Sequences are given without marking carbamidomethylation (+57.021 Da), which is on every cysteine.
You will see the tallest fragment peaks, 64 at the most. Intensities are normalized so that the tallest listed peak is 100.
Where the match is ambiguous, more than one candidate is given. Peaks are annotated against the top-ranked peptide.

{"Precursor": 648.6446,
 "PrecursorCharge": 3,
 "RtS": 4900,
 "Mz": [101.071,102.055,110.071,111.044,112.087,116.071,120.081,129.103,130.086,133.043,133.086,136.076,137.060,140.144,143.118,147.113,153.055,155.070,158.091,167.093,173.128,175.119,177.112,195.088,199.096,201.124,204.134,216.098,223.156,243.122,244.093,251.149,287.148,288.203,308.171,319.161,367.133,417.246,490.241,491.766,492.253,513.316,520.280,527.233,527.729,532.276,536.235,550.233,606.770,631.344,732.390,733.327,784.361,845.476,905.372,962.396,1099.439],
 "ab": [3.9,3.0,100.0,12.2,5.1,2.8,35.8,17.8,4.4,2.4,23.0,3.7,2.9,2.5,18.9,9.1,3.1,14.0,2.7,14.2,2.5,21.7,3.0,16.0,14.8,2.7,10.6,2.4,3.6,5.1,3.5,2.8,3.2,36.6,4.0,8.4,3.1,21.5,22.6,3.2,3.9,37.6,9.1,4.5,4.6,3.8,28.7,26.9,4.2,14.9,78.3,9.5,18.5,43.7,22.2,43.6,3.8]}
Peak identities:
175.119	y1+
288.203	y2+
417.246	y3+
532.276	y4+
631.344	y5+
732.390	y6+
845.476	y7+
491.766	y8++
520.280	y9++
490.241	b4+
733.327	b6+
905.372	b8+
962.396	b9+
550.233	b10++
606.770	b11++
158.091	y1-NH3+
167.093	int GH-CO
173.128	int TV-CO
195.088	int GH
201.124	int TV
216.098	int DQ-CO
223.156	int HI-CO
244.093	int DQ
251.149	int HI
308.171	int GHI
101.071	imm(Q)
102.055	imm(E)
110.071	imm(H)
112.087	imm(R-NH3)
120.081	imm(F)
Candidates, best first:
1. RAFDQDGDGHITVDELR [0.99]
Formula: C81H126N26O30
Matched intensity: 68%
Backbone bonds with an ion: 11 of 16
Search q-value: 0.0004
Protein match: Calmodulin-like protein 5 (CALML5, Q9NZT1)
Location: 88-104
Cleavage: one end was not made by the enzyme
Stretches of unproven order: R1-D4, Q5-D6, G7-D8

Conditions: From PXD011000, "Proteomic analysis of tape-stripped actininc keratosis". The sample was prepared from Homo sapiens. Recorded for this sample: material: skin stratum corneum (tape strip); clinical group: actinic keratosis lesion. Enzyme: trypsin. These are HCD spectra acquired on Q Exactive.